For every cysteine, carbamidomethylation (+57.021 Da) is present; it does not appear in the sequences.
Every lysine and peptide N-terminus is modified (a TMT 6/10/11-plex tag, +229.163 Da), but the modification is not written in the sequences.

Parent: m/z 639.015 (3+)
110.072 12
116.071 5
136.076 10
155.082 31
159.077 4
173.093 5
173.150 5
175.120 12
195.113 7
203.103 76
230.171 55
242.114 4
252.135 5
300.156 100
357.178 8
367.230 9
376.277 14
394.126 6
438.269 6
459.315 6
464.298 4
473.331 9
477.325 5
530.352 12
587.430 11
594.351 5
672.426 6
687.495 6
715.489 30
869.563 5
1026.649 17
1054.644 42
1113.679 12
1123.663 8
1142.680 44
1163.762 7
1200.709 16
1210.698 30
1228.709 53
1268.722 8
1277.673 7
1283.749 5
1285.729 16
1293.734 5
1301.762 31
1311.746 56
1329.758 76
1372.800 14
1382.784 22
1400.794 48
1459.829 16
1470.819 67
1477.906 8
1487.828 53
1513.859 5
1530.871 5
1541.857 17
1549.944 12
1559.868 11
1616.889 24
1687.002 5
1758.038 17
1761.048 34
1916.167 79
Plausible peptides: {"KQPGGQSSTASAGPPS": "99%"}
Modifications: only the fixed ones; Chemical formula: C75[13C]8H137N21[15N]2O28; Intensity explained: 61%; Bonds covered: 11 of 15; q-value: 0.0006; From protein: Pancreatic progenitor cell differentiation and proliferation factor (PPDPF, Q9H3Y8); Residues: 99-114; Measured neutral mass: 1914.023 Da; Order taken from the database: P3-G4, G5-Q6, P15-S16
Ion assignments: 155.08 = int. PG, 159.08 = int. AS, 173.09 = int. TA, 195.11 = int. PP, 203.10 = y2, 230.17 = intact tag, 252.14 = int. GPP, 300.16 = y3, 357.18 = y4, 587.43 = b1, 687.50 = a2, 715.49 = b2, 869.56 = b4, 1026.65 = a6, 1054.64 = b6, 1123.66 = b7-18, 1200.71 = a8, 1210.70 = b8-18, 1228.71 = b8, 1301.76 = a9, 1311.75 = b9-18, 1329.76 = b9, 1372.80 = a10, 1382.78 = b10-18, 1400.79 = b10, 1459.83 = a11, 1487.83 = b11

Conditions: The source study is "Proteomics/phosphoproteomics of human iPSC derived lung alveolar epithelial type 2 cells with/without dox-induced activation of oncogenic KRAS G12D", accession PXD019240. This one is from Homo sapiens. Peptides were generated by digestion with trypsin. Spectrometer: Q Exactive HF-X. These are deconvoluted peaks, so an ion of higher charge, the precursor included, can appear at its 1+ m/z.